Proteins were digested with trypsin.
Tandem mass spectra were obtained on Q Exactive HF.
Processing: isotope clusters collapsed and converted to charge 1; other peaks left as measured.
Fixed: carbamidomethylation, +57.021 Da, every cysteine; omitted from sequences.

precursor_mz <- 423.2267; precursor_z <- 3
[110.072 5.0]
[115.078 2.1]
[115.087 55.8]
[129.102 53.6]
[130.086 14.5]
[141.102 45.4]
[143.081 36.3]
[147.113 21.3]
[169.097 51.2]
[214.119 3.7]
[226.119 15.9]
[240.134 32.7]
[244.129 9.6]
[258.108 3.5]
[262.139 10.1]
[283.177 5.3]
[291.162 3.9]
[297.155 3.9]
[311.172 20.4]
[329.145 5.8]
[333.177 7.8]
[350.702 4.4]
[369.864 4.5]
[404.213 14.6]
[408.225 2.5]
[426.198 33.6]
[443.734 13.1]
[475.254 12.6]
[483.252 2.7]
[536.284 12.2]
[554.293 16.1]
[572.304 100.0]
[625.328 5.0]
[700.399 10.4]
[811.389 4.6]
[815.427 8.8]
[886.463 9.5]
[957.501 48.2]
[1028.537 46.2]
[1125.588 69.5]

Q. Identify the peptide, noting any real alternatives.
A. AAPAAADKPAAADK (high)

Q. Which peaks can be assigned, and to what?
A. 147.113 is y1, 262.139 is y2, 333.177 is y3, 404.213 is y4, 475.254 is y5, 572.304 is y6, 700.399 is y7, 350.702 is y7(2+), 815.427 is y8, 886.463 is y9, 443.734 is y9(2+), 957.501 is y10, 1028.537 is y11, 1125.588 is y12, 143.081 is b2, 240.134 is b3, 311.172 is b4, 129.102 is y1-H2O, 130.086 is y1-NH3, 244.129 is y2-H2O, 554.293 is y6-H2O, 115.087 is a2, 283.177 is a4, 141.102 is int(AP-CO), 169.097 is int(AP), 214.119 is int(AAA), 258.108 is int(AAD), 329.145 is int(AAAD), 426.198 is int(PAAAD)

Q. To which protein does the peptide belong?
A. Histone H1 (BJF96_g6954, A0AA44WDV5), residues 164 to 177; number of other genes with the same peptide: 1.

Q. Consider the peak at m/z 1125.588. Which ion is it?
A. The ion y12 gives the peak at m/z 1125.588; it corresponds to the last 12 residues (PAAADKPAAADK), charge 1+.

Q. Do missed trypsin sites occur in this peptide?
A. No.